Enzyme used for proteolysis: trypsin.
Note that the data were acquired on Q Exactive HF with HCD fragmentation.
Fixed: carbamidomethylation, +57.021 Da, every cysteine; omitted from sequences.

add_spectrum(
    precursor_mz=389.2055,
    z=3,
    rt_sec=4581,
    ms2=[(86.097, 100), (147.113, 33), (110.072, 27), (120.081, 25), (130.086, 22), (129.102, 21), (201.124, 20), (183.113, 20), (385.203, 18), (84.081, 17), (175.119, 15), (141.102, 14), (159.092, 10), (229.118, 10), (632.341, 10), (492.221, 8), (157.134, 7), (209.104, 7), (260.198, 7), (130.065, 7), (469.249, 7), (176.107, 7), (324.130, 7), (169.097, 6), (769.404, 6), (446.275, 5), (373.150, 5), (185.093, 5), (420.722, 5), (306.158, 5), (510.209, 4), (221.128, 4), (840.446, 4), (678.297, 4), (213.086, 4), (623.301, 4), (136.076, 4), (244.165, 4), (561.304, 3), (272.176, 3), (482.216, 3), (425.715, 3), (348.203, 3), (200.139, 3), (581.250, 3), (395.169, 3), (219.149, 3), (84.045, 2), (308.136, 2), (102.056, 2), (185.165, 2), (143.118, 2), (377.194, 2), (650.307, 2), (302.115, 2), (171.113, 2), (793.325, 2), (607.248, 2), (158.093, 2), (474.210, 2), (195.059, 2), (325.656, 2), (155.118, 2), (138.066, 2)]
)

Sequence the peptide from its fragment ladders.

The precursor ion (m/z 389.2055, charge 3+) has a neutral mass of 1164.595 Da.

y ladder as read from the C-terminus, with water plus a proton (19.018) as the base:
y1 147.113: +128.095 = K
y2 260.198: +113.085 = L/I
y3 446.275: +186.077 = W
y4 561.304: +115.029 = D
y5 632.341: +71.037 = A
y6 769.404: +137.063 = H
The whole peptide (MH+) lies 396.20 above the last y ion, matching a gap of unknown composition

What the steps support is <gap 396.20>HADWLK; they leave the rest open. Read L as L or I.

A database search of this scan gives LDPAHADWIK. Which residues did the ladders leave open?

Gap 396.20 -> LDPA (396.201)
Peptide mass: 1164.593 Da (calculated).

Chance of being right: 99%
Fragment assignments: 84.08 (immonium K-17); 86.10 (immonium L/I); 110.07 (immonium H); 129.10 (y1-18); 130.09 (y1-17); 141.10 (PA-28 internal); 147.11 (y1); 159.09 (immonium W); 169.10 (PA internal); 185.09 (DP-28 internal); 201.12 (a2); 209.10 (AH internal); 213.09 (DP internal); 229.12 (b2); 260.20 (y2); 302.12 (DW internal); 306.16 (PAH internal); 324.13 (HAD internal); 373.15 (ADW internal); 377.19 (PAHA internal); 385.20 (y6(2+)); 395.17 (AHAD internal); 420.72 (y7(2+)); 446.28 (y3); 469.25 (y8(2+)); 492.22 (PAHAD internal); 510.21 (HADW internal); 561.30 (y4); 632.34 (y5); 678.30 (PAHADW internal); 769.40 (y6)